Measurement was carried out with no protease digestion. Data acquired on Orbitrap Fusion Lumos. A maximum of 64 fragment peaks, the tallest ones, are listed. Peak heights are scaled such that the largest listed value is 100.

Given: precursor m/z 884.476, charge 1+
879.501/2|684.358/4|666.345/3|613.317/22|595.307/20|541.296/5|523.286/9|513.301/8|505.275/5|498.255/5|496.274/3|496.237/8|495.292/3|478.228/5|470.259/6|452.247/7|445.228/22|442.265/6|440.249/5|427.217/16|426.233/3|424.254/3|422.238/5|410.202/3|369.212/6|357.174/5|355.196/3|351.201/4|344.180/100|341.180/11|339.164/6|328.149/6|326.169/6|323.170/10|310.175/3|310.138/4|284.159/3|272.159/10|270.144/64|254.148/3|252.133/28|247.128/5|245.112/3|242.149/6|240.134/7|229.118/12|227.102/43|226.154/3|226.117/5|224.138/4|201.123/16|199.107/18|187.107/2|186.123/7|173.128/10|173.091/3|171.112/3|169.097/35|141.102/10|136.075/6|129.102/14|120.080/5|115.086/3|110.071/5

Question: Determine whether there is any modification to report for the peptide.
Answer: Modifications to report: none.

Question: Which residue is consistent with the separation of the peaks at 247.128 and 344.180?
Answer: Measured gap 97.052 versus residue mass 97.053: a match to proline (P).

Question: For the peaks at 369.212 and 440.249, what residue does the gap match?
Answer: With a residue mass of 71.037, alanine (A) matches the gap of 71.037.

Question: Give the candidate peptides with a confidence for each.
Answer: {"SLAPATPEV": "near certain, 99%"}

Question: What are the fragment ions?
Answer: 344.18 (y3), 270.14 (internal PAT), 252.13 (internal PAT-H2O), 445.23 (y4), 613.32 (y6), 595.31 (y6-H2O), 427.22 (y4-H2O), 201.12 (b2), 229.12 (y2-H2O), 341.18 (internal APAT), 173.13 (a2), 272.16 (b3), 523.29 (b6-H2O), 496.24 (internal PATPE), 513.30 (a6), 240.13 (internal APA), 328.15 (internal TPE), 326.17 (y3-H2O), 369.21 (b4), 541.30 (b6), 247.13 (y2), 440.25 (b5), 422.24 (b5-H2O), 498.26 (y5-H2O), 351.20 (b4-H2O), 684.36 (y7), 310.14 (internal TPE-H2O), 666.35 (y7-H2O)

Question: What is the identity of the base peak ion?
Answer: What appears at m/z 344.180 is y3, namely the last 3 residues (PEV), charge 1+.

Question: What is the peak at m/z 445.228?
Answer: The peak at m/z 445.228 belongs to y4, i.e. the last 4 residues (TPEV), charge 1+.